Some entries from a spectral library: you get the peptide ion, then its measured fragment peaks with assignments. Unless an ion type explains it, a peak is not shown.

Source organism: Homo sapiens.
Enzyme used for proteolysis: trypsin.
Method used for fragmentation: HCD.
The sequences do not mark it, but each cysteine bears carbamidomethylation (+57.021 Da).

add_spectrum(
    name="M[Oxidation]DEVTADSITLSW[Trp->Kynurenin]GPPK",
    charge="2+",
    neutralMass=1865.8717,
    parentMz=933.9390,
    mz=[129.103, 147.113, 199.072, 201.125, 244.166, 263.070, 328.113, 341.220, 344.149, 374.103, 392.112, 398.240, 427.185, 463.185, 491.182, 574.217, 588.320, 592.234, 657.340, 663.272, 675.347, 788.434, 889.477, 1002.577, 1089.596, 1186.624, 1204.622, 1257.651, 1275.664, 1358.704, 1376.710, 1475.776],
    ab=[0.08, 0.09, 0.08, 0.08, 0.07, 0.80, 0.13, 0.33, 0.07, 0.08, 1.00, 0.30, 0.10, 0.21, 0.36, 0.13, 0.10, 0.10, 0.06, 0.07, 0.28, 0.10, 0.39, 0.12, 0.28, 0.11, 0.43, 0.09, 0.42, 0.17, 0.90, 0.18],
    annotation=["y1-H2O", "y1", "b2-CH4SO", "int. VT", "y2", "b2", "b3-CH4SO", "y3", "int. DEV", "b3-H2O", "b3", "y4", "b4-CH4SO", "a4", "b4", "b5-H2O", "y5", "b5", "y6-H2O", "b6", "y6", "y7", "y8", "y9", "y10", "y11-H2O", "y11", "y12-H2O", "y12", "y13-H2O", "y13", "y14"]
)
Probability: 90%